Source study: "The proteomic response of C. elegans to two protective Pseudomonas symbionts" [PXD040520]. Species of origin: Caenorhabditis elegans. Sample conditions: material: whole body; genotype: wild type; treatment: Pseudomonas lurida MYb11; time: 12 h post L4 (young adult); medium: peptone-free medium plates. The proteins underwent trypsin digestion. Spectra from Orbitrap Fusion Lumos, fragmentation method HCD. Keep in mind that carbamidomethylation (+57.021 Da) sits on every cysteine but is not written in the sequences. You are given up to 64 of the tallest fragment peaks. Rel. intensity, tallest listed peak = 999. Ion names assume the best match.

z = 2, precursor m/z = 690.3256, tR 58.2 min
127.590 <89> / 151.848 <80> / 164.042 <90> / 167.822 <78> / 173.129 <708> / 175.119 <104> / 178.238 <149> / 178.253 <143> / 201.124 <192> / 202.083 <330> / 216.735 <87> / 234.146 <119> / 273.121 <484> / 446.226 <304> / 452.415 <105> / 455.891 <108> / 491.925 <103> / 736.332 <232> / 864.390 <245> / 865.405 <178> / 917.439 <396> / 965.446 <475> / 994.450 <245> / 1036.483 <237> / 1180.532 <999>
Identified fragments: y2 +SK = 234.146, y4 +PD = 446.226, y8 = 865.405, y9 +E = 994.450, b2 +SN = 202.083, b3 +A = 273.121
Proposed peptide: SNAIEAYNAPDSK
Conf.: secure, 99%
Precursor error: +0.1 ppm
Bond coverage: 6 of 12
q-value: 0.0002
Order not shown by the fragments: S1-N2, A6-A9, P10-D11, S12-K13